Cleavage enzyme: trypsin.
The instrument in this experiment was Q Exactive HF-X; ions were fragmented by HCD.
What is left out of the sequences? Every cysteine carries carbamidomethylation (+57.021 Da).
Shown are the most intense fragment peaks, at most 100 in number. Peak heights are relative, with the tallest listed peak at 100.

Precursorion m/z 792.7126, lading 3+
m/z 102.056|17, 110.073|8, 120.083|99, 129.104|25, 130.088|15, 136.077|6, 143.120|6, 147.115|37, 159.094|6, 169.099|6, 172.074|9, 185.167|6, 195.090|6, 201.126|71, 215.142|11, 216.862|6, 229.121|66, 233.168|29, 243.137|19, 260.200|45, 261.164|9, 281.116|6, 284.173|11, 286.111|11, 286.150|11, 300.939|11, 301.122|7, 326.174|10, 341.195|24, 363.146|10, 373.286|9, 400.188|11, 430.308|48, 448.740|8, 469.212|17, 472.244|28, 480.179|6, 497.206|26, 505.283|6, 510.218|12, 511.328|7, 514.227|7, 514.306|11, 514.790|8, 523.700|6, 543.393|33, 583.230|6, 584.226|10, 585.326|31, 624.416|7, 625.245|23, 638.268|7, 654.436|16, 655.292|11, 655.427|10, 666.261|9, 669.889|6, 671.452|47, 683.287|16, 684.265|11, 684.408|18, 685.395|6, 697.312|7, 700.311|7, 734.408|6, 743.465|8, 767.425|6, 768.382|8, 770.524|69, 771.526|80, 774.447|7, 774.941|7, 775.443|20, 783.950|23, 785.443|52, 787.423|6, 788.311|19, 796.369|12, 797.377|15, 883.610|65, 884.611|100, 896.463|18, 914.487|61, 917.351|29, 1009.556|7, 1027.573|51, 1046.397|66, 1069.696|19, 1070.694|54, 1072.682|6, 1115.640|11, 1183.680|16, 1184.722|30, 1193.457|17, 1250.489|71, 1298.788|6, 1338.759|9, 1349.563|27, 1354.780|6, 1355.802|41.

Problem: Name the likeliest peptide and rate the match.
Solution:
- (pyro)-QNHFDYEEFGVLETVIMGHK, confident, 99%

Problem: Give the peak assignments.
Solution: 102.06 immonium E | 110.07 immonium H | 120.08 immonium F | 129.10 y1-H2O | 130.09 y1-NH3 | 136.08 immonium Y | 147.12 y1 | 284.17 y2 | 341.20 y3 | 363.15 b3 | 448.74 y8-H2O 2+ | 472.24 y4 | 505.28 y9-H2O 2+ | 510.22 b4 | 523.70 b8 2+ | 585.33 y5 | 625.25 b5 | 767.43 y7-H2O | 785.44 y7 | 788.31 b6 | 914.49 y8 | 917.35 b7 | 1009.56 y9-H2O | 1027.57 y9 | 1046.40 b8 | 1193.46 b9 | 1250.49 b10 | 1349.56 b11
Likely also present: VEGNNWLVQLGILK/2 at m/z 791.97, with 229.12 b2 | 260.20 y2 | 373.29 y3 | 400.19 b4 | 430.31 y4 | 543.39 y5 | 671.45 y6 | 700.31 b6 | 770.52 y7 | 883.61 y8 | 1069.70 y9